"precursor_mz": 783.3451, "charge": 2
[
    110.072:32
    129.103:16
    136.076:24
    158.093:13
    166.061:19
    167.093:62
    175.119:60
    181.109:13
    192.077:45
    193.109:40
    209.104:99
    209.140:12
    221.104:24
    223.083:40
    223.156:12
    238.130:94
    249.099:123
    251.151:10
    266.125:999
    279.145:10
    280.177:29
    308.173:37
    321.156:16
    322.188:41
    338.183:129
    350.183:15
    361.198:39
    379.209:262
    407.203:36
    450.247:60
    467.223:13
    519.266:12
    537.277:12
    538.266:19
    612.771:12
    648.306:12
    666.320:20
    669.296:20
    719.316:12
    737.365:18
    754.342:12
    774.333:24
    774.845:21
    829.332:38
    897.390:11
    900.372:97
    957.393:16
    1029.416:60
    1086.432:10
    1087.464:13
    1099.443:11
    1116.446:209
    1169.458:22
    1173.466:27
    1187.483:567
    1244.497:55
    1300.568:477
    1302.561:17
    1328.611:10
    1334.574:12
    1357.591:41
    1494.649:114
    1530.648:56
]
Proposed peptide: AH[Carbamidomethyl]IASEAC[Carbamidomethyl]MAEYR - 70%
Observed mass: 1564.676 Da
Annotated peaks: {"175.12": "y1", "338.18": "y2", "467.22": "y3", "538.27": "y4", "829.33": "y6", "900.37": "y7", "1029.42": "y8", "1116.45": "y9", "1187.48": "y10", "1300.57": "y11", "1494.65": "y12", "266.13": "b2", "379.21": "b3", "450.25": "b4", "537.28": "b5", "666.32": "b6", "737.37": "b7", "897.39": "b8", "158.09": "y1-NH3", "321.16": "y2-NH3", "361.20": "b3-H2O", "519.27": "b5-H2O", "648.31": "b6-H2O", "238.13": "a2", "280.18": "int H[Carbamidomethyl]I-CO", "308.17": "int H[Carbamidomethyl]I", "110.07": "Imm-H", "136.08": "Imm-Y"}

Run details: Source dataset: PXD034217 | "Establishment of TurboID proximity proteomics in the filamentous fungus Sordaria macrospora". Taxonomy: Sordaria macrospora. The peptides come from proteins digested with trypsin. Instrument used: Q Exactive HF. These are deconvoluted peaks, so an ion of higher charge, the precursor included, can appear at its 1+ m/z.